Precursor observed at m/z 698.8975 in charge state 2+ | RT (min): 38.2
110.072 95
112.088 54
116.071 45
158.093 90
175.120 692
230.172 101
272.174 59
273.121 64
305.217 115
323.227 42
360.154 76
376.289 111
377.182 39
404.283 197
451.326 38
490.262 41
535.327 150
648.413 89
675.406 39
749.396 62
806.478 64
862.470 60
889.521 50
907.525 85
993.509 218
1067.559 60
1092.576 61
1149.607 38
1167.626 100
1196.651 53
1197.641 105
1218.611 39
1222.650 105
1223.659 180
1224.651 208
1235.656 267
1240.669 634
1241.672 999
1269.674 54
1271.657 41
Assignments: imm R-NH3 = 112.088, y1-NH3 = 158.093, y1 = 175.120, y2-NH3 = 273.121, cleaved tag = 305.217, y3-NH3 = 360.154, a1 = 376.289, y3 = 377.182, b1 = 404.283, y4 = 490.262, b2 = 535.327, b3 = 648.413, y7 = 749.396, b5 = 806.478, y8 = 862.470, b6-H2O = 889.521, b6 = 907.525, y9 = 993.509, b9 = 1222.650
Best hit: (tmtpro)-VMLTGTLSDR, 99%
Mods: a TMTpro tag on the N-terminus
Calculated mass: 1395.7716 Da
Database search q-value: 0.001
Protein match: 85/88 kDa calcium-independent phospholipase A2 (Pla2g6, P97819)
Organism: Mus musculus
Neutral mass: 1395.780 Da
Order taken from the database: T4-G5, S8-D9

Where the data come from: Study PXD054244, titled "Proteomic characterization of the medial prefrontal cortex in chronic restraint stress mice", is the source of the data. In terms of species, the sample is from Mus musculus. Protease for the digest: trypsin. MS instrument: Orbitrap Fusion Lumos.